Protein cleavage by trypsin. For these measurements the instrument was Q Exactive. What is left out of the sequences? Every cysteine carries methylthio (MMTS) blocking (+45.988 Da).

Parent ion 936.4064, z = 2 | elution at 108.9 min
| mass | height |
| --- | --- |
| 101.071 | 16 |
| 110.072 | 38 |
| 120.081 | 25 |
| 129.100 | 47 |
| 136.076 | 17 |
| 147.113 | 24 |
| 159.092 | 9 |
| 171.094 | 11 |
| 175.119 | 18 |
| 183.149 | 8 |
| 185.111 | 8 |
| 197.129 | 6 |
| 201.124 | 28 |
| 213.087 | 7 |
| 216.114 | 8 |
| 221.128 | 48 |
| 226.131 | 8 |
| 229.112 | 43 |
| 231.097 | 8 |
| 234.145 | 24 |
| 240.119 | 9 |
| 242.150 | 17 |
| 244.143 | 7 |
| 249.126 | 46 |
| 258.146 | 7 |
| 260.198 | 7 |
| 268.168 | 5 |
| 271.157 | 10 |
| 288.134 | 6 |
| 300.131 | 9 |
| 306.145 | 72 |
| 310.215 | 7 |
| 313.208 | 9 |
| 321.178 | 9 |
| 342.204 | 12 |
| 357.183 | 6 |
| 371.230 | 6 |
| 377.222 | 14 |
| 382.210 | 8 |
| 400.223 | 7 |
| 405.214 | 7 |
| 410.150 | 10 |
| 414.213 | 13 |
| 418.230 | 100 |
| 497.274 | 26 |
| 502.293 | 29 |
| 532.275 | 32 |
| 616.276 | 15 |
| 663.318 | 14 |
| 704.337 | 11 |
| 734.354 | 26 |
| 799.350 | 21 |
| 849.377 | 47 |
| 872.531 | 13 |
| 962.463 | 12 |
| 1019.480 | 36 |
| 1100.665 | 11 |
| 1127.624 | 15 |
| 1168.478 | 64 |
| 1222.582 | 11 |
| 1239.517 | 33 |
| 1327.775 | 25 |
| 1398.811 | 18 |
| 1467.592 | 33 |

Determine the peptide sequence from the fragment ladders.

The precursor at m/z 936.4064, charge 2+, has a neutral mass of 1870.798 Da.

y ladder as read from the C-terminus, with water plus a proton (19.018) as the base:
y1 147.113: +128.095 = K
y2 234.145: +87.032 = S
y3 321.178: +87.033 = S
y4 418.230: +97.052 = P
y5 532.275: +114.045 = N
y6 663.318: +131.043 = M
y7 734.354: +71.036 = A
y8 849.377: +115.023 = D
y9 962.463: +113.086 = L/I
y10 1019.480: +57.017 = G
y11 1168.478: +148.998 = C(+45.99)
y12 1239.517: +71.039 = A
y14 1467.592: +228.075 = tentatively M + P, or N + N, order unknown
Last y ion to MH+: 404.21 = an unresolved gap

b series (read from the N-terminus; start 1.007, a proton):
b2 249.126: +248.119 = tentatively F + T, order unknown
b3 306.145: +57.019 = G
b4 405.214: +99.069 = V
b 704.337: +299.123 = an unresolved gap

Together the steps give [gap 248.119]GV[gap 228.075]ACGLDAMNPSSK, with each open stretch written as its mass. I and L are not distinguished.

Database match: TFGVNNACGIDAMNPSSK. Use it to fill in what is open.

The gap of 248.119 is TF, calculated 248.116.
The gap of 228.075 is NN, calculated 228.086.
The whole peptide comes to 1870.801 Da, against 1870.798 measured.

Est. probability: 99%
What each peak is: 120.081 = Imm-F, 147.113 = y1, 221.128 = a2, 234.145 = y2, 249.126 = b2, 288.134 = b3-H2O, 300.131 = internal NNA, 306.145 = b3, 321.178 = y3, 400.223 = y4-H2O, 405.214 = b4, 418.230 = y4, 532.275 = y5, 616.276 = b6-NH3, 663.318 = y6, 704.337 = b7, 734.354 = y7, 849.377 = y8, 962.463 = y9, 1019.480 = y10, 1168.478 = y11, 1239.517 = y12, 1467.592 = y14